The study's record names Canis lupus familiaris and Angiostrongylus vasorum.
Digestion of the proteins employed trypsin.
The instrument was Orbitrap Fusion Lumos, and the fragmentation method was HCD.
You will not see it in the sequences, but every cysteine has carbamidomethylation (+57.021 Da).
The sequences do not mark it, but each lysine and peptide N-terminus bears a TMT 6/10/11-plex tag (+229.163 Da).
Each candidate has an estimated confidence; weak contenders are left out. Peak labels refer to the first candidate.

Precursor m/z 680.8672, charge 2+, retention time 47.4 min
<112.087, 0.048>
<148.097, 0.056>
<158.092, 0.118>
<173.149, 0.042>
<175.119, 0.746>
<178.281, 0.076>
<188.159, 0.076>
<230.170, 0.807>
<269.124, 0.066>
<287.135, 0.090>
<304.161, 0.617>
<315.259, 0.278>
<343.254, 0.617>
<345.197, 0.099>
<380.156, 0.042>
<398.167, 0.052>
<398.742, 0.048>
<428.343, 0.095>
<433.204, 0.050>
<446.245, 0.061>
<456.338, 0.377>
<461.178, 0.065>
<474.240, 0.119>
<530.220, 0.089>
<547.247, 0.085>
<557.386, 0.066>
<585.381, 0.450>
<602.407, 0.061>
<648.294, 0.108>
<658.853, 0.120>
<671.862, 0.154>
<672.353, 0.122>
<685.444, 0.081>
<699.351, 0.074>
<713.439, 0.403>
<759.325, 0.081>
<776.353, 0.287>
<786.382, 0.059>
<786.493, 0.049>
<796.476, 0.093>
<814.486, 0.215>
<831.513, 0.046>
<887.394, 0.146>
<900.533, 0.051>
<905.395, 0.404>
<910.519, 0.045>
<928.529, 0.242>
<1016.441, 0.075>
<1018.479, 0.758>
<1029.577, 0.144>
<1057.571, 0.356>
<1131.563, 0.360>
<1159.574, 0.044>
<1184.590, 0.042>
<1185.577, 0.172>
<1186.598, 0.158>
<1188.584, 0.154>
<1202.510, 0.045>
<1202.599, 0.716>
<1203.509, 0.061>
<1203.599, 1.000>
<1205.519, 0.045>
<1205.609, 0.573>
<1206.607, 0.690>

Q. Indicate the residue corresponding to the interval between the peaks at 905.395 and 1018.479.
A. The residue matching the gap of 113.084 is leucine or isoleucine (L/I), residue mass 113.084.

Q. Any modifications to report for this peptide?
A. No reportable modification.

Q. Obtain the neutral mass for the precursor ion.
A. 1359.720 Da, i.e. (m/z − 1.00728) × 2.

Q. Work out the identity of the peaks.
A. 175.119 -> y1, 304.161 -> y2, 433.204 -> y3, 547.247 -> y4, 648.294 -> y5, 776.353 -> y6, 905.395 -> y7, 1018.479 -> y8, 343.254 -> b1, 456.338 -> b2, 585.381 -> b3, 713.439 -> b4, 814.486 -> b5, 928.529 -> b6, 1057.571 -> b7, 158.092 -> y1-NH3, 287.135 -> y2-NH3, 530.220 -> y4-NH3, 759.325 -> y6-NH3, 796.476 -> b5-H2O, 910.519 -> b6-H2O, 315.259 -> a1, 428.343 -> a2, 557.386 -> a3, 685.444 -> a4, 786.493 -> a5, 900.533 -> a6, 1029.577 -> a7, 671.862 -> precursor-H2O²⁺, 672.353 -> precursor-NH3²⁺, 112.087 -> immonium R-NH3, 230.170 -> whole tag

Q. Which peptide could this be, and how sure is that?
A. LIEQTNEER
Estimated confidence: 99%

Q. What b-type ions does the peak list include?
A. b1, b2, b3, b4, b5, b6 and b7.

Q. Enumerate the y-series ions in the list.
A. y1, y2, y3, y4, y5, y6, y7 and y8.

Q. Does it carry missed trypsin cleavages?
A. No missed sites.

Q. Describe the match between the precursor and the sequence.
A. Error +0.1 ppm vs. calculated m/z 680.8671.